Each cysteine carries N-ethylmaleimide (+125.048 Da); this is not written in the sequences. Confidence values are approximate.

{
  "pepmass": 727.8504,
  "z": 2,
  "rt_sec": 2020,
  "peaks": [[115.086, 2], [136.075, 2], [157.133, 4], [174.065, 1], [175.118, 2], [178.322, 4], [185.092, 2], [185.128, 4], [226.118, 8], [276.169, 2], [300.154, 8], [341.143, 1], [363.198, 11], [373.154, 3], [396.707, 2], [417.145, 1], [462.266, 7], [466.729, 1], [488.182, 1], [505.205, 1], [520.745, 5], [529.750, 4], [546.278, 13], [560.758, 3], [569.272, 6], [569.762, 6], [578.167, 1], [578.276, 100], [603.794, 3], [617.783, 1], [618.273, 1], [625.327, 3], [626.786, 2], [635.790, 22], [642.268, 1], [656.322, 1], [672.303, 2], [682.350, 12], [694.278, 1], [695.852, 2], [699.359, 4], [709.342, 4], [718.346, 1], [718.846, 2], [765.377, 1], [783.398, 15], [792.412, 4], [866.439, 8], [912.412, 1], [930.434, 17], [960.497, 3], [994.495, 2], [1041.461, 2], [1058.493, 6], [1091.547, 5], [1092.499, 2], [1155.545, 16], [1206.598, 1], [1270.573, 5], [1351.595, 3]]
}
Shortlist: {"LADPQM[Oxidation]TGYVSTR": "near certain"}
Error: -0.6 ppm; Intensity explained: 87%; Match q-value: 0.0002; Observed mass: 1453.686 Da
Identified fragments:
578.276  y10(2+)
635.790  y11(2+)
930.434  y8
1155.545  y10
783.398  y7
546.278  y10-CH4SO(2+)
682.350  y6
363.198  y3
226.118  int(PQ)
866.439  y8-CH4SO
300.154  b3
462.266  y4
569.272  y10-H2O(2+)
569.762  y10-NH3(2+)
1058.493  y9
1091.547  y10-CH4SO
1270.573  y11
520.745  y9-H2O(2+)
185.128  b2
529.750  y9(2+)
157.133  a2
603.794  y11-CH4SO(2+)
625.327  y5
373.154  int(PQM[Oxidation])
718.846  prec-H2O(2+)
626.786  y11-H2O(2+)
136.075  immonium Y
1041.461  y9-NH3
175.118  y1
672.303  b6
695.852  prec-CH4SO(2+)
1092.499  b10
994.495  y9-CH4SO
276.169  y2
341.143  int(DPQ)
488.182  int(DPQM[Oxidation])

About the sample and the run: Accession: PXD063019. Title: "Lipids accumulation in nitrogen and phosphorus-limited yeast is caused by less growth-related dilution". The study's record names Yarrowia lipolytica and Rhodotorula toruloides. Recorded for this sample: strain: IFO0880; material: cells; method: label-free data-dependent acquisition, Orbitrap Fusion Lumos. Proteins were cut into peptides with trypsin. Which fragmentation method? HCD.